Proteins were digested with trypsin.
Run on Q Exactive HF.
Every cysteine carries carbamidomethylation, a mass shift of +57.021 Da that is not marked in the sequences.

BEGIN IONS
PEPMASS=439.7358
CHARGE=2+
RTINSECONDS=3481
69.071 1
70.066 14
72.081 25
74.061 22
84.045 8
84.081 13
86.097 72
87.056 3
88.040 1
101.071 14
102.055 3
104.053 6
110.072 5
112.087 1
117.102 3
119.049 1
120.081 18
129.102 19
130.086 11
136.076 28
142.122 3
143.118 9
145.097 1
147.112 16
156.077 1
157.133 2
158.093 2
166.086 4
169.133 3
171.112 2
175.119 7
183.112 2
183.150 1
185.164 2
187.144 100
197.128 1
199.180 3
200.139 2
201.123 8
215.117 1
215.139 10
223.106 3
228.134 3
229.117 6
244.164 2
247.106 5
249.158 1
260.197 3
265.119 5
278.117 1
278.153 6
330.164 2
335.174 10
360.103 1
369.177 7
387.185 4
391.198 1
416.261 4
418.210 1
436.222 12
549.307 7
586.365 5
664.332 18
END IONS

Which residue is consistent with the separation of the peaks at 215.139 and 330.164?
The residue mass of aspartate (D) is 115.027, which matches the gap of 115.025.

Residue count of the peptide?
The peptide is 8 residues long.

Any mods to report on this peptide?
No, none.

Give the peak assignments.
y1 +K 147.112
y2 +M 278.153
y3 +G 335.174
y4 +T 436.222
y5 +L 549.307
y6 +D 664.332
b2 +TL 215.139
b3 +D 330.164
y1-18 129.102
y1-17 130.086
y4-18 418.210
b2-18 197.128
a1 74.061
a2 187.144
internal-LD-28 201.123
internal-LD 229.117
internal-DLTG 387.185
Imm-K-17 84.081
Imm-L/I 86.097
Imm-D 88.040
Imm-M 104.053

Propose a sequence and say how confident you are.
TLDLTGMK
Match confidence: confident, 99%
Alternative assignments: none found

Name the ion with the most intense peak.
m/z 187.144: a2, the first 2 residues (TL), charge 1+, minus CO.